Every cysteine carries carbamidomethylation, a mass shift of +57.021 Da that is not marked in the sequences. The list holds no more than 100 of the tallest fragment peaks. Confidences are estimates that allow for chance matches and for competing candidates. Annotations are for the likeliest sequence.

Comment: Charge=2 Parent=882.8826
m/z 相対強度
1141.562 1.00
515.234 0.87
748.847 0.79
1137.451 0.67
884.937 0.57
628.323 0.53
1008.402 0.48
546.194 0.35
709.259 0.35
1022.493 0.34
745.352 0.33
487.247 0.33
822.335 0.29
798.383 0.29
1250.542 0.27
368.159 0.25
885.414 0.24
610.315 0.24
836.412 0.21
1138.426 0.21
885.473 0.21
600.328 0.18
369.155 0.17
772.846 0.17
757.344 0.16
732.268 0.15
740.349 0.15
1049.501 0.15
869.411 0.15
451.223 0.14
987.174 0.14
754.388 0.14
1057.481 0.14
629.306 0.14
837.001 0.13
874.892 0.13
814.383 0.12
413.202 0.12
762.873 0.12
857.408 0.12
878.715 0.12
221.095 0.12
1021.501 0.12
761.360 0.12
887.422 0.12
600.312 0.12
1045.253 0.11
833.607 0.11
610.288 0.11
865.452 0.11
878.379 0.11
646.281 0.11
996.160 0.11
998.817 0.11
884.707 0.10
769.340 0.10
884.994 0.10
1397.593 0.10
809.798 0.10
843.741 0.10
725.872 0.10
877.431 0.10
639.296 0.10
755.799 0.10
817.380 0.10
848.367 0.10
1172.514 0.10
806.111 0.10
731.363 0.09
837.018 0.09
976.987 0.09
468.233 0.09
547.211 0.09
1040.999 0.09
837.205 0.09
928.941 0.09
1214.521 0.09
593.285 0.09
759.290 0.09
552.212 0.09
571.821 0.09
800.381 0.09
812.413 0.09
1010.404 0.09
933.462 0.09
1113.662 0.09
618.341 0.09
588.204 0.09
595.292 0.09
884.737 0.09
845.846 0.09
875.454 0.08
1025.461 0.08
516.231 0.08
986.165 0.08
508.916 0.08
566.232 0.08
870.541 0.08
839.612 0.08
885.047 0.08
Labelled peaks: 515.234 is b4, 1137.451 is y9, 628.323 is b5, 1008.402 is y8, 546.194 is y4, 709.259 is y5, 822.335 is y6, 1250.542 is y10, 368.159 is b3, 772.846 is y12++, 757.344 is b6, 814.383 is b7, 221.095 is b2, 600.312 is a5, 1397.593 is y11
Best match: GYFFIEGELYCETH
Estimated confidence: high, 99%
PTMs: only the fixed ones | Formula: C82H109N17O25S | Backbone bonds with an ion: 9 of 13 | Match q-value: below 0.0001 | From protein: PDZ and LIM domain protein 3 (PDLIM3, Q53GG5) | Residues: 331-344 | Measured neutral mass: 1763.751 Da | Termini: one end was not made by the enzyme | Residues the ladder does not order: G1-Y2, C11-H14

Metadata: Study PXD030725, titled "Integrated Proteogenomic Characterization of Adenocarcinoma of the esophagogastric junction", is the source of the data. Sampled organism(s): Homo sapiens. The sample: material: esophagogastric junction tissue. The enzyme used for digestion was trypsin. Acquisition instrument: autoflex.